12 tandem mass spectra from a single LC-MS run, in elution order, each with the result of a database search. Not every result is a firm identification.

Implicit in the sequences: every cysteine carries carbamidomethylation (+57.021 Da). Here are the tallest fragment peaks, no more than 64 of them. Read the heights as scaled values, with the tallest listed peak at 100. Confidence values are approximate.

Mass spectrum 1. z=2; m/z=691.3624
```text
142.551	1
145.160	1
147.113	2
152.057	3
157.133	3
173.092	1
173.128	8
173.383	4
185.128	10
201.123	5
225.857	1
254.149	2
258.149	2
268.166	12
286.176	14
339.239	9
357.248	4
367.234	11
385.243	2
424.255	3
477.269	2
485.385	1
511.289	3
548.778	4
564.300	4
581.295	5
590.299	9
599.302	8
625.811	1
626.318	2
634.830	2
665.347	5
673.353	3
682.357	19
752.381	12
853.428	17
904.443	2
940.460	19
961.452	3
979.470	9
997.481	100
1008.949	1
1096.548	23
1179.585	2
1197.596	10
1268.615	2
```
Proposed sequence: LATVGSTSTSTGTAK (confidence 0.99)
Calculated mass: 1380.7096 Da | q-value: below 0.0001 | Precursor neutral mass: 1380.710 Da
Fragment ions:
```text
142.551	1 (?)
145.160	1 (?)
147.113	2 (y1)
152.057	3 (?)
157.133	3 (a2)
173.092	1 (int(AT))
173.128	8 (?)
173.383	4 (?)
185.128	10 (b2)
201.123	5 (y2-NH3)
225.857	1 (?)
254.149	2 (?)
258.149	2 (?)
268.166	12 (b3-H2O)
286.176	14 (b3)
339.239	9 (?)
357.248	4 (a4)
367.234	11 (b4-H2O)
385.243	2 (b4)
424.255	3 (b5-H2O)
477.269	2 (y5)
485.385	1 (?)
511.289	3 (b6-H2O)
548.778	4 (y12++)
564.300	4 (y6)
581.295	5 (?)
590.299	9 (y13-H2O++)
599.302	8 (y13++)
625.811	1 (y14-H2O++)
626.318	2 (y14-H2O++ M+1)
634.830	2 (?)
665.347	5 (y7)
673.353	3 (?)
682.357	19 (p-H2O++)
752.381	12 (y8)
853.428	17 (y9)
904.443	2 (?)
940.460	19 (y10)
961.452	3 (?)
979.470	9 (y11-H2O)
997.481	100 (y11)
1008.949	1 (?)
1096.548	23 (y12)
1179.585	2 (y13-H2O)
1197.596	10 (y13)
1268.615	2 (?)
```

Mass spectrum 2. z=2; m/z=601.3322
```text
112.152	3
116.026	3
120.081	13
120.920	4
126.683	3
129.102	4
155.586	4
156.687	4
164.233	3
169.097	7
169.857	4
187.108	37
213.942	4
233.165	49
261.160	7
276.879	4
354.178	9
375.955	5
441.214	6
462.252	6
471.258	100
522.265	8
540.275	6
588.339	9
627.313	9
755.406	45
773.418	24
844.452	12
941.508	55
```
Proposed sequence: FIPAGQSVSKPA (confidence 0.90)
Calculated mass: 1200.6503 Da | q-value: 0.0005 | Precursor neutral mass: 1200.650 Da
Fragment ions:
```text
112.152	3 (?)
116.026	3 (?)
120.081	13 (Imm-F)
120.920	4 (?)
126.683	3 (?)
129.102	4 (?)
155.586	4 (?)
156.687	4 (?)
164.233	3 (?)
169.097	7 (y2-H2O)
169.857	4 (?)
187.108	37 (y2)
213.942	4 (?)
233.165	49 (a2)
261.160	7 (b2)
276.879	4 (?)
354.178	9 (int(PAGQ))
375.955	5 (?)
441.214	6 (int(PAGQS))
462.252	6 (y10-H2O++)
471.258	100 (y10++)
522.265	8 (?)
540.275	6 (?)
588.339	9 (y6)
627.313	9 (?)
755.406	45 (y8-H2O)
773.418	24 (y8)
844.452	12 (y9)
941.508	55 (y10)
```

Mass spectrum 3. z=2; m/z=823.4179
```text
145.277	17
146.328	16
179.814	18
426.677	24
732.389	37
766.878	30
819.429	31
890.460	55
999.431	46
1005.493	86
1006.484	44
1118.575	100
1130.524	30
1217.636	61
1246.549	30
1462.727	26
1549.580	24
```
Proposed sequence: LAN[Deamidated]EVLDASN[Deamidated]GVGASVK (confidence 0.85)
Calculated mass: 1644.8206 Da | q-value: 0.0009 | Precursor neutral mass: 1644.821 Da
Fragment ions:
```text
145.277	17 (?)
146.328	16 (?)
179.814	18 (?)
426.677	24 (?)
732.389	37 (y8)
766.878	30 (y16++)
819.429	31 (y9)
890.460	55 (y10)
999.431	46 (?)
1005.493	86 (y11)
1006.484	44 (?)
1118.575	100 (y12)
1130.524	30 (?)
1217.636	61 (y13)
1246.549	30 (?)
1462.727	26 (?)
1549.580	24 (?)
```

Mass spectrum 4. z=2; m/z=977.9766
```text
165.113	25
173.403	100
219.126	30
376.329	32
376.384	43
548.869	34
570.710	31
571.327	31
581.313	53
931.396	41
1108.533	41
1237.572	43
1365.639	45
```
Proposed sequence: QPAGAGVGPSTGQEQSGGSAVL (confidence 0.50)
Precursor neutral mass: 1953.939 Da
Fragment ions:
```text
165.113	25 (?)
173.403	100 (?)
219.126	30 (?)
376.329	32 (?)
376.384	43 (?)
548.869	34 (?)
570.710	31 (?)
571.327	31 (?)
581.313	53 (b7)
931.396	41 (?)
1108.533	41 (b13)
1237.572	43 (b14)
1365.639	45 (b15)
```

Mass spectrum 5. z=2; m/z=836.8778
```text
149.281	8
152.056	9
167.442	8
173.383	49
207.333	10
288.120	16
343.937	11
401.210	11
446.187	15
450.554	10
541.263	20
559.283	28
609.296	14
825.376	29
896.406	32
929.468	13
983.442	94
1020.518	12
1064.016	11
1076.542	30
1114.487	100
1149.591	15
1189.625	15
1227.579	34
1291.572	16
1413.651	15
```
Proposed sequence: SATDALMSASQ[Deamidated]GFTQ[Deamidated]R (confidence 0.90)
Calculated mass: 1671.7410 Da | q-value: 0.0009 | Precursor neutral mass: 1671.741 Da
Fragment ions:
```text
149.281	8 (?)
152.056	9 (?)
167.442	8 (?)
173.383	49 (?)
207.333	10 (?)
288.120	16 (int(ATD))
343.937	11 (?)
401.210	11 (?)
446.187	15 (b5)
450.554	10 (?)
541.263	20 (b6-H2O)
559.283	28 (b6)
609.296	14 (y5)
825.376	29 (y7)
896.406	32 (y8)
929.468	13 (?)
983.442	94 (y9)
1020.518	12 (?)
1064.016	11 (?)
1076.542	30 (?)
1114.487	100 (y10)
1149.591	15 (?)
1189.625	15 (?)
1227.579	34 (y11)
1291.572	16 (?)
1413.651	15 (y13)
```

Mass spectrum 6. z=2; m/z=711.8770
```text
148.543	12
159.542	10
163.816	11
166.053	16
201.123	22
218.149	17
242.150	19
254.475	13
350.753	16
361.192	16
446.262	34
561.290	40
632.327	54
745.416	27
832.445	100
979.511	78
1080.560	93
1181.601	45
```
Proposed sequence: GALTTFSIAN[Deamidated]DLAK (confidence 0.99)
Calculated mass: 1421.7402 Da | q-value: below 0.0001 | Precursor neutral mass: 1421.739 Da
Fragment ions:
```text
148.543	12 (?)
159.542	10 (?)
163.816	11 (?)
166.053	16 (?)
201.123	22 (y2-NH3)
218.149	17 (y2)
242.150	19 (b3)
254.475	13 (?)
350.753	16 (?)
361.192	16 (?)
446.262	34 (y4)
561.290	40 (y5)
632.327	54 (y6)
745.416	27 (y7)
832.445	100 (y8)
979.511	78 (y9)
1080.560	93 (y10)
1181.601	45 (y11)
```

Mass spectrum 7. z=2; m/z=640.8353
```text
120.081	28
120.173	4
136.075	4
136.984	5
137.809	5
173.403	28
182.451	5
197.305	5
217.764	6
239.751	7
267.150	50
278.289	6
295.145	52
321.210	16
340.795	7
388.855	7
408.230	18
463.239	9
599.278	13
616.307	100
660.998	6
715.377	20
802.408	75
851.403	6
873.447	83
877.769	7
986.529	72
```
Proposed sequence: FFLASVPSQ[Deamidated]QR (confidence 0.55); FFLASVPSQQ[Deamidated]R (confidence 0.45)
Precursor neutral mass: 1279.656 Da
Fragment ions for the leading candidate:
```text
120.081	28 (Imm-F)
120.173	4 (?)
136.075	4 (?)
136.984	5 (?)
137.809	5 (?)
173.403	28 (?)
182.451	5 (?)
197.305	5 (?)
217.764	6 (?)
239.751	7 (?)
267.150	50 (a2)
278.289	6 (?)
295.145	52 (b2)
321.210	16 (?)
340.795	7 (?)
388.855	7 (?)
408.230	18 (b3)
463.239	9 (?)
599.278	13 (y5-NH3)
616.307	100 (y5)
660.998	6 (?)
715.377	20 (y6)
802.408	75 (y7)
851.403	6 (?)
873.447	83 (y8)
877.769	7 (?)
986.529	72 (y9)
```

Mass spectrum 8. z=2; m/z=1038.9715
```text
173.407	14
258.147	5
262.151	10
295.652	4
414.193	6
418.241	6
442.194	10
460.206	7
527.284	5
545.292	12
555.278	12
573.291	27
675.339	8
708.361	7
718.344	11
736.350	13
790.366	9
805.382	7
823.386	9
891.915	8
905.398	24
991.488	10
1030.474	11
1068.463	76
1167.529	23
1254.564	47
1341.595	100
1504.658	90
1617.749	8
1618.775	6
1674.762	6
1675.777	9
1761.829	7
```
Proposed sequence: SDLSGLYSSVYN[Deamidated]DEQGVSR (confidence 0.98)
Calculated mass: 2075.9284 Da | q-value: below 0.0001 | Precursor neutral mass: 2075.928 Da
Fragment ions:
```text
173.407	14 (?)
258.147	5 (int(LSG))
262.151	10 (y2)
295.652	4 (?)
414.193	6 (?)
418.241	6 (y4)
442.194	10 (b5-H2O)
460.206	7 (b5)
527.284	5 (?)
545.292	12 (a6)
555.278	12 (b6-H2O)
573.291	27 (b6)
675.339	8 (y6)
708.361	7 (a7)
718.344	11 (b7-H2O)
736.350	13 (b7)
790.366	9 (y7)
805.382	7 (b8-H2O)
823.386	9 (b8)
891.915	8 (?)
905.398	24 (y8)
991.488	10 (?)
1030.474	11 (?)
1068.463	76 (y9)
1167.529	23 (y10)
1254.564	47 (y11)
1341.595	100 (y12)
1504.658	90 (y13)
1617.749	8 (y14)
1618.775	6 (?)
1674.762	6 (y15)
1675.777	9 (y15 M+1)
1761.829	7 (?)
```

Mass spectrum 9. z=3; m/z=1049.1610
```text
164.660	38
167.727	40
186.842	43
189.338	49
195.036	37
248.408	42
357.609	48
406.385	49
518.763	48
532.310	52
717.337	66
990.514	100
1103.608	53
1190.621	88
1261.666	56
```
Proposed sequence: GSTISGDVYSDPSN[Deamidated]PAATYASLTEN[Deamidated]LSALNK (confidence 0.45)
Precursor neutral mass: 3144.461 Da
Fragment ions:
```text
164.660	38 (?)
167.727	40 (?)
186.842	43 (?)
189.338	49 (?)
195.036	37 (?)
248.408	42 (?)
357.609	48 (?)
406.385	49 (?)
518.763	48 (?)
532.310	52 (y5)
717.337	66 (b8)
990.514	100 (y9)
1103.608	53 (y10)
1190.621	88 (y11)
1261.666	56 (y12)
```

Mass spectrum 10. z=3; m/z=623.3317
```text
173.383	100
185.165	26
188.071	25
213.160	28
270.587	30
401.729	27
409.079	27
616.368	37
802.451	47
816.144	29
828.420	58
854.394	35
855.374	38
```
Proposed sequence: VLPVAQEAEEWAN[Deamidated]IVAK (confidence 0.55)
Precursor neutral mass: 1866.973 Da
Fragment ions:
```text
173.383	100 (?)
185.165	26 (a2)
188.071	25 (?)
213.160	28 (b2)
270.587	30 (?)
401.729	27 (y7++)
409.079	27 (?)
616.368	37 (y6)
802.451	47 (y7)
816.144	29 (?)
828.420	58 (y15++)
854.394	35 (?)
855.374	38 (?)
```

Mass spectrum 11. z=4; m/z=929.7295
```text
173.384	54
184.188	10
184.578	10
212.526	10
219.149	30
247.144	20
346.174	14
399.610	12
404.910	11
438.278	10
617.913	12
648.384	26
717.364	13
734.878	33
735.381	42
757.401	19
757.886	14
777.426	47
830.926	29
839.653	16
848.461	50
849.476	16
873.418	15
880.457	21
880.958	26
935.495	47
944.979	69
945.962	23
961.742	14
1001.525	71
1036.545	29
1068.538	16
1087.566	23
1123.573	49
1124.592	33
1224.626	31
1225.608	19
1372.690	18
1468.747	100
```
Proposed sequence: FVPNASYSGPVKPSLSQFVELPFTSTSAEFNVLR (confidence 0.90)
Calculated mass: 3714.8934 Da | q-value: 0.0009 | Precursor neutral mass: 3714.889 Da
Fragment ions:
```text
173.384	54 (?)
184.188	10 (?)
184.578	10 (?)
212.526	10 (?)
219.149	30 (a2)
247.144	20 (b2)
346.174	14 (?)
399.610	12 (?)
404.910	11 (?)
438.278	10 (?)
617.913	12 (?)
648.384	26 (y5)
717.364	13 (?)
734.878	33 (y13++)
735.381	42 (y13++ M+1)
757.401	19 (?)
757.886	14 (?)
777.426	47 (y6)
830.926	29 (?)
839.653	16 (?)
848.461	50 (y7)
849.476	16 (?)
873.418	15 (?)
880.457	21 (b17++)
880.958	26 (b17++ M+1)
935.495	47 (y8)
944.979	69 (b18-H2O++)
945.962	23 (?)
961.742	14 (?)
1001.525	71 (?)
1036.545	29 (y9)
1068.538	16 (?)
1087.566	23 (?)
1123.573	49 (y10)
1124.592	33 (b21++)
1224.626	31 (y11)
1225.608	19 (?)
1372.690	18 (?)
1468.747	100 (y13)
```

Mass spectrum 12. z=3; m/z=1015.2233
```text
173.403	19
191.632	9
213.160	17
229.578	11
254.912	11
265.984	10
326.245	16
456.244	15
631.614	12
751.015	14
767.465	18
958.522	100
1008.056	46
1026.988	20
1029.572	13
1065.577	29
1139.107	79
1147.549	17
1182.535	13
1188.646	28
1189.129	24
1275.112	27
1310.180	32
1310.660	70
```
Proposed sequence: IVLVDQVFDVPANVGLLHQVVVAEEANR (confidence 0.90)
Calculated mass: 3042.6502 Da | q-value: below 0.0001 | Precursor neutral mass: 3042.648 Da
Fragment ions:
```text
173.403	19 (?)
191.632	9 (?)
213.160	17 (b2)
229.578	11 (?)
254.912	11 (?)
265.984	10 (?)
326.245	16 (b3)
456.244	15 (int(LVDQ))
631.614	12 (?)
751.015	14 (?)
767.465	18 (b7)
958.522	100 (y18++)
1008.056	46 (y19++)
1026.988	20 (?)
1029.572	13 (b9)
1065.577	29 (y20++)
1139.107	79 (y21++)
1147.549	17 (?)
1182.535	13 (?)
1188.646	28 (y22++)
1189.129	24 (?)
1275.112	27 (?)
1310.180	32 (y24++)
1310.660	70 (?)
```

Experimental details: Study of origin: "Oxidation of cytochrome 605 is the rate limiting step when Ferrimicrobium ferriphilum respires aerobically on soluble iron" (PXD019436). Species sampled: Ferrimicrobium acidiphilum DSM 19497. Conditions of this sample: strain: DSM 19497; material: cells. Digestion protease: trypsin. Note that the data were acquired on Orbitrap Fusion with HCD fragmentation.